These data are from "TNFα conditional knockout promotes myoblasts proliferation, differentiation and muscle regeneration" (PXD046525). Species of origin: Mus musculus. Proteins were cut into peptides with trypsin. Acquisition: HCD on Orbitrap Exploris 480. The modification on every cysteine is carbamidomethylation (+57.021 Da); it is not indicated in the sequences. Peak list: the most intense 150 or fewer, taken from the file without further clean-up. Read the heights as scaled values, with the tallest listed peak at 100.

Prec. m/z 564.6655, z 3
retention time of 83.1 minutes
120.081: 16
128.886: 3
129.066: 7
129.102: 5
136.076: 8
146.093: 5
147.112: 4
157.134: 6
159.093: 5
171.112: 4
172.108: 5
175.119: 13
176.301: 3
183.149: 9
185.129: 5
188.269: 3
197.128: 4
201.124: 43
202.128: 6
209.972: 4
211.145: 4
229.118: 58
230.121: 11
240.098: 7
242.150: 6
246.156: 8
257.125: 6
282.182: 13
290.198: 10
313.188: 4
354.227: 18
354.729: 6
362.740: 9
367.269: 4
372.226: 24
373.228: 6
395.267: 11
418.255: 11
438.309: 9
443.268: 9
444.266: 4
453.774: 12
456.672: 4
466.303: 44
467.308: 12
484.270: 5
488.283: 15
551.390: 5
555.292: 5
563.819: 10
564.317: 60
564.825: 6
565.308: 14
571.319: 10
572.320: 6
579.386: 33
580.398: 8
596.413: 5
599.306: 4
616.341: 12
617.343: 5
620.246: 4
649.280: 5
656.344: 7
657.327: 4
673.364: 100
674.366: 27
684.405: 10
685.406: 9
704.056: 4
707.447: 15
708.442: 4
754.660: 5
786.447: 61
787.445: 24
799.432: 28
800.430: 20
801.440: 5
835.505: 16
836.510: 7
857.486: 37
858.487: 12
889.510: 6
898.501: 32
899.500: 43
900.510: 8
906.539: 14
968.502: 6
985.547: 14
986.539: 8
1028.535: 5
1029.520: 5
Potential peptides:
* PLALALQQALGQELAR | 0.99
Molecular formula: C75H130N22O22; Intensity explained: 47%; Bond coverage: 13 of 15; Observed mass: 1690.975 Da; Order not fixed by the main ion series: P1-L2, E13-L14
Annotated peaks:
175.119  y1
246.156  y2
488.283  y4
616.341  y5
673.364  y6
786.447  y7
857.486  y8
985.547  y9
211.145  b2
282.182  b3
395.267  b4
466.303  b5
579.386  b6
707.447  b7
835.505  b8
906.539  b9
656.344  y6-NH3
484.270  y9-H2O++
889.510  b9-NH3
183.149  a2
367.269  a4
438.309  a5
551.390  a6
157.134  LA-CO internal
171.112  LG internal
185.129  LA internal
242.150  LQ internal
257.125  QQ internal
313.188  ALQ internal
467.308  b5 isotope
617.343  y5 isotope
674.366  y6 isotope
787.445  y7 isotope
836.510  b8 isotope
858.487  y8 isotope